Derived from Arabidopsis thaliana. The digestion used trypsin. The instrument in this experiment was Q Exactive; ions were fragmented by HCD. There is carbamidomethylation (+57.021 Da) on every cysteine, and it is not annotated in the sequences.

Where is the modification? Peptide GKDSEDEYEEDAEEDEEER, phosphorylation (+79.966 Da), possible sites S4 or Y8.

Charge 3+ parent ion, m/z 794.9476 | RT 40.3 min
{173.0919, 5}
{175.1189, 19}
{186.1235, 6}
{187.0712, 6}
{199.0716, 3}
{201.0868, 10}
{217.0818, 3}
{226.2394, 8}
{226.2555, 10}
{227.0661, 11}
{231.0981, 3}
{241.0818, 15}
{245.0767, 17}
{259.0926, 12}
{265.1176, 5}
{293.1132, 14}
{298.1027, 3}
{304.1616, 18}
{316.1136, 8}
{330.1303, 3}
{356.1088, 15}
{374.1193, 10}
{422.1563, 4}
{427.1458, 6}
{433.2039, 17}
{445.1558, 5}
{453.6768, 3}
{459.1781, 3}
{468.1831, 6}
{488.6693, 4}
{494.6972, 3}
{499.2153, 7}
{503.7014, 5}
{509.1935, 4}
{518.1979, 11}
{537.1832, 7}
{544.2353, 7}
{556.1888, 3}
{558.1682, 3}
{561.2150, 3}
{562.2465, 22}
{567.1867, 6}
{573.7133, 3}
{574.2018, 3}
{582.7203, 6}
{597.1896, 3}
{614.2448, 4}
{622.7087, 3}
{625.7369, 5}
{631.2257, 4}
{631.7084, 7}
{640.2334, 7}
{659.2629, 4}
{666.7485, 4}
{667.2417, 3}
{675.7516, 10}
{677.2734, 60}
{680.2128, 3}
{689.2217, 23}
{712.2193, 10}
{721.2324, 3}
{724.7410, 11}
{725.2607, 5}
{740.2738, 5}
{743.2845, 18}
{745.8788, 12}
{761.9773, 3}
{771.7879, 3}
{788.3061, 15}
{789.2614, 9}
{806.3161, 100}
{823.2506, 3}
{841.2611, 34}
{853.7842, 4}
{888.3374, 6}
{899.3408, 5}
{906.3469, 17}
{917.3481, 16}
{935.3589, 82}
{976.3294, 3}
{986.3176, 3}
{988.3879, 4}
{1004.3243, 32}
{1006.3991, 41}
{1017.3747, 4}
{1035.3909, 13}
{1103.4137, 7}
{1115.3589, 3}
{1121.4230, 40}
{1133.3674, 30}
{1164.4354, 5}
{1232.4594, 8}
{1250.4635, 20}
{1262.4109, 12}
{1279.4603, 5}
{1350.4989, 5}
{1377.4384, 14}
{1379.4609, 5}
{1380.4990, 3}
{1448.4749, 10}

The modification lies on S4, hence GKDS(+79.97)EDEYEEDAEEDEEER. b6 at 712.2193, y12^2 at 771.7879 and b7 at 841.2611: consistent with S4, not with Y8.

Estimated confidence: confident, 99%
What each peak is: int. AE-28 at 173.09, y1 at 175.12, b2 at 186.12, int. DA at 187.07, int. AE at 201.09, int. ED-28 at 217.08, int. ED-18 at 227.07, int. EE-28 at 231.10, int. EE-18 at 241.08, int. ED at 245.08, int. EE at 259.09, int. EY-28 at 265.12, int. EY at 293.11, int. EDA-18 at 298.10, y2 at 304.16, int. EDA at 316.11, int. AEE at 330.13, int. EDE-18 at 356.11, int. EDE at 374.12, int. EYE at 422.16, y3 at 433.20, int. EEDA at 445.16, b8-98^2 at 453.68, y7-18^2 at 459.18, y7^2 at 468.18, y8-18^2 at 494.70, b5-98 at 499.22, y8^2 at 503.70, b9-98^2 at 518.20, int. EDEY at 537.18, y4-18 at 544.24, y9^2 at 561.22, y4 at 562.25, b9^2 at 567.19, b10-98^2 at 582.72, b5 at 597.19, b6-98 at 614.24, b10-18^2 at 622.71, y10^2 at 625.74, b10^2 at 631.71, b11-98^2 at 640.23, y5-18 at 659.26, b12-98^2 at 675.75, y5 at 677.27, b11-18^2 at 680.21, b11^2 at 689.22, b6 at 712.22, b12^2 at 724.74, b13-98^2 at 740.27, b7-98 at 743.28, y12^2 at 771.79, y6-18 at 788.31, b13^2 at 789.26, y6 at 806.32, b7-18 at 823.25, b7 at 841.26, b14^2 at 853.78, b8-98 at 906.35, y7-18 at 917.35, y7 at 935.36, a8 at 976.33, b8-18 at 986.32, y8-18 at 988.39, b8 at 1004.32, y8 at 1006.40, b9-98 at 1035.39, y9-18 at 1103.41, b9-18 at 1115.36, y9 at 1121.42, b9 at 1133.37, b10-98 at 1164.44, y10-18 at 1232.46, y10 at 1250.46, b10 at 1262.41, b11-98 at 1279.46, b12-98 at 1350.50, b11 at 1377.44, b12 at 1448.47